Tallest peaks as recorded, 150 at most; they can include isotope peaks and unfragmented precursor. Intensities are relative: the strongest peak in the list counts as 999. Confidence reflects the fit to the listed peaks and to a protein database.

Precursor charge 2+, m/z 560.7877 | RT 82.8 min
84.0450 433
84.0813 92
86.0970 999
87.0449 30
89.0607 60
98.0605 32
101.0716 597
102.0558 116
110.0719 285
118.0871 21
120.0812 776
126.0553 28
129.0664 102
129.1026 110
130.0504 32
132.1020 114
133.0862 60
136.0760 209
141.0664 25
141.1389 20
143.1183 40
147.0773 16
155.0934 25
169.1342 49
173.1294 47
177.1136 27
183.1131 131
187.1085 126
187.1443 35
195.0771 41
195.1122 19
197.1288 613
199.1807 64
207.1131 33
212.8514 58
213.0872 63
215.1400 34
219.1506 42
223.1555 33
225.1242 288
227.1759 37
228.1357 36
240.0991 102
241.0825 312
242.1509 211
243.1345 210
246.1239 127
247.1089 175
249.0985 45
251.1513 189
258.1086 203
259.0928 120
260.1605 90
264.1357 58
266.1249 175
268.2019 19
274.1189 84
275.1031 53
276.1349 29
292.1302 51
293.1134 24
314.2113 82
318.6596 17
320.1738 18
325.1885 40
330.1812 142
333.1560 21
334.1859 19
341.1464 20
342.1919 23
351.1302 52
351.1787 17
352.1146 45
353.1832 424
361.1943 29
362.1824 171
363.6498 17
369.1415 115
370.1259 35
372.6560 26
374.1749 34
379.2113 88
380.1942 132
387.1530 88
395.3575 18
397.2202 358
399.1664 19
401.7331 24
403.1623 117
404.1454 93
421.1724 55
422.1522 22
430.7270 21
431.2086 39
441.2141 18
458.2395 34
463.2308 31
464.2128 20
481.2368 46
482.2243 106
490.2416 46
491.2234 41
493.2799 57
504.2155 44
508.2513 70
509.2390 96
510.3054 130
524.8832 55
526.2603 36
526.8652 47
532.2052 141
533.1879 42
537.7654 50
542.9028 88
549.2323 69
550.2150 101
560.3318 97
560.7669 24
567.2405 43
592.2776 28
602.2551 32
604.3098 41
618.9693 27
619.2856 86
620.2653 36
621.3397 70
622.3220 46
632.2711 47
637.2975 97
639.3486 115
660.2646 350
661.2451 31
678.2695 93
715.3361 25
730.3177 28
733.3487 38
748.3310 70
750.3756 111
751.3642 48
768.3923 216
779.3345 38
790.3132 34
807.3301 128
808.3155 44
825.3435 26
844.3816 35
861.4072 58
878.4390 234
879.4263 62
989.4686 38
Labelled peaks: y1 (132.1020) | y2 (260.1605) | y3 (397.2202) | y4 (510.3054) | y5 (639.3486) | y5++ (320.1738) | y6 (768.3923) | b2 (225.1242) | b3 (353.1832) | b4 (482.2243) | b7 (861.4072) | b7++ (431.2086) | b8 (989.4686) | y2-H2O (242.1509) | y2-NH3 (243.1345) | y3-H2O (379.2113) | y3-NH3 (380.1942) | y4-NH3 (493.2799) | y5-H2O (621.3397) | y5-NH3 (622.3220) | y6-H2O (750.3756) | y6-NH3 (751.3642) | y7-H2O (878.4390) | y7-NH3 (879.4263) | b2-H2O (207.1131) | b4-H2O (464.2128) | b7-NH3 (844.3816) | a1 (84.0450) | a2 (197.1288) | a3 (325.1885) | int(LH-CO) (223.1555) | int(QE-H2O) (240.0991) | int(EE-H2O) (241.0825) | int(LH) (251.1513) | int(QE) (258.1086) | int(EE) (259.0928) | int(HQ) (266.1249) | int(QEE-H2O) (369.1415) | int(QEE) (387.1530) | int(ELHQ) (508.2513) | int(EELH) (509.2390) | imm(L/I) (86.0970) | imm(Q) (101.0716) | imm(E) (102.0558) | imm(H) (110.0719)
Top hit: (pyro)-QLQEELHQL
Confidence: confident
Explained intensity: 55%
Bonds covered: 7 of 8
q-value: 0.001
Taxon: Homo sapiens
Neutral mass: 1119.561 Da
Residues whose order the peaks leave open: Q1-L2

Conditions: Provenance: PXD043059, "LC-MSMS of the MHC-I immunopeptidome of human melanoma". Sample: Homo sapiens. Recorded for this sample: extract: MHC class I immunoprecipitated peptides. Undigested sample; no protease applied. The instrument used was orbitrap.